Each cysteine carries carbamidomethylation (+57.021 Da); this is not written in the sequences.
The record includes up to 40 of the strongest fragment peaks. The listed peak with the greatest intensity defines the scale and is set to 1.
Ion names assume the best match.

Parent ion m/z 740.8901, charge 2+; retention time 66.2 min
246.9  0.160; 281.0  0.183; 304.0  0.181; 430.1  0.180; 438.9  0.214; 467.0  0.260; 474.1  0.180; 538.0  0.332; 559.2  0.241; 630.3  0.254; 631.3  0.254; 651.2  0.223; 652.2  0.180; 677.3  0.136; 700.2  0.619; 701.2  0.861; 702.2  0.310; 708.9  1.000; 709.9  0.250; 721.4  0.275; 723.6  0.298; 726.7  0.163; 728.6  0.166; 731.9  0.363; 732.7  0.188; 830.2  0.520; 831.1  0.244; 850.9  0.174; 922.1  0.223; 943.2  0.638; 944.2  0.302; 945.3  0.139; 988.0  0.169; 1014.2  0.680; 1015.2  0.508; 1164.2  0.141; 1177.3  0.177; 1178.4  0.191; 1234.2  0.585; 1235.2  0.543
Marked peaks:
y4	430.1
y5 +E	559.2
y6 +A	630.3
y7 +A	701.2
y8 +E	830.2
y9 +L	943.2
y10 +A	1014.2
y11 +Y	1177.3
y12 +G	1234.2
b2 +M[Oxidation]V	246.9
b3 +G	304.0
b4 +Y	467.0
b5 +A	538.0
b6 +L	651.2
b9 +EAA	922.1
b11 +EI	1164.2
a4	438.9
precursor-H2O++	731.9
y7 isotope	702.2
y8 isotope	831.1
y9 isotope	944.2
y10 isotope	1015.2
y12 isotope	1235.2
Rank 1: M[Oxidation]VGYALEAAEILGK [high, 99%]
Modified residues: oxidation on M1
Formula: C66H109N15O21S
Monoisotopic mass: 1479.7643 Da
Error: +0.9 ppm
Backbone bonds with an ion: 10 of 13
Stretches of unproven order: M1-V2, L12-K14

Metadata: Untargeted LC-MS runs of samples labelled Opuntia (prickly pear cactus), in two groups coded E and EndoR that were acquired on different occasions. The protease here was trypsin. Fragmentation mode: CID. Fragment m/z values are accurate only to about 0.5.